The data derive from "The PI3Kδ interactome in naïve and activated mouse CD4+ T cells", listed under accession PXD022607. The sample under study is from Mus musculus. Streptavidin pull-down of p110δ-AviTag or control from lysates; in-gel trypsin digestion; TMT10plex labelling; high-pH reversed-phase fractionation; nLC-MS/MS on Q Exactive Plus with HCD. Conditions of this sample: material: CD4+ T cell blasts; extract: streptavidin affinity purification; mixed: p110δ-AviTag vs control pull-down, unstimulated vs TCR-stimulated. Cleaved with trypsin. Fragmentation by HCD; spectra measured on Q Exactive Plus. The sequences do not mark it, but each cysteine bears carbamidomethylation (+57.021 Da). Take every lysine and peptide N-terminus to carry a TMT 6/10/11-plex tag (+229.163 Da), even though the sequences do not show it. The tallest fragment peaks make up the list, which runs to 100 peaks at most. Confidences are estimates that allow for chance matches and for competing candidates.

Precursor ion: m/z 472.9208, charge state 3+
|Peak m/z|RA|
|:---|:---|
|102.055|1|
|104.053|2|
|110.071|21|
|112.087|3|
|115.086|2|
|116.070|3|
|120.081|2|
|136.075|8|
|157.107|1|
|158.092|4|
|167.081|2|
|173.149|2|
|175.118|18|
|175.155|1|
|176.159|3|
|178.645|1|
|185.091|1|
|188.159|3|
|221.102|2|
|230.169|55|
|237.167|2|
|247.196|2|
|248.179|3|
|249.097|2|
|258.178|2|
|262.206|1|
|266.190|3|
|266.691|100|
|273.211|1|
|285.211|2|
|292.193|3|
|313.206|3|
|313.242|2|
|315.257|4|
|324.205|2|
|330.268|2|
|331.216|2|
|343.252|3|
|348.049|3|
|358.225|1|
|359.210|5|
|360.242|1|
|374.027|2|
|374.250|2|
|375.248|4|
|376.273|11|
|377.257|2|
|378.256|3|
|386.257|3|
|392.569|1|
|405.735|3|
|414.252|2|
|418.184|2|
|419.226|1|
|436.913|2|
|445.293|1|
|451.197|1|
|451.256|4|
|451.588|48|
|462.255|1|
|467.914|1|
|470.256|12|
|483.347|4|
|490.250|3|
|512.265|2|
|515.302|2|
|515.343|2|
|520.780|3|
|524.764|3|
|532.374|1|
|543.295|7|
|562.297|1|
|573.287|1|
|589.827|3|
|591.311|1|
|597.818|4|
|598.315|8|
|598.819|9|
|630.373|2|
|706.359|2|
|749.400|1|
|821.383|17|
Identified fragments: 102.055 is immonium E | 104.053 is immonium M | 112.087 is immonium R-NH3 | 136.075 is immonium Y | 157.107 is y1-H2O+ | 158.092 is y1-NH3+ | 175.118 is y1+ | 230.169 is whole tag | 258.178 is y2-NH3++ | 266.691 is y2++ | 324.205 is y3++ | 405.735 is y4++ | 414.252 is b2-CH4SO+ | 451.588 is precursor-CH4SO+++ | 470.256 is y5++ | 512.265 is y6-NH3++ | 515.343 is y2-NH3+ | 520.780 is y6++ | 532.374 is y2+ | 543.295 is b3-CH4SO+ | 630.373 is y3-NH3+ | 706.359 is b4-CH4SO+ | 821.383 is b5-CH4SO+
Best match: M[+15.9949]TEYDKR
Certainty: near certain
Could also be: none
Mods: oxidation on M1
Formula: C55[13C]8H103N13[15N]2O19S
Precursor mass error: -5.6 ppm
Cleavages seen: 6 of 6
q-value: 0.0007
From protein: Proto-oncogene vav (Vav1, P27870)
Protein's organism: Mus musculus
Residues the ladder does not order: none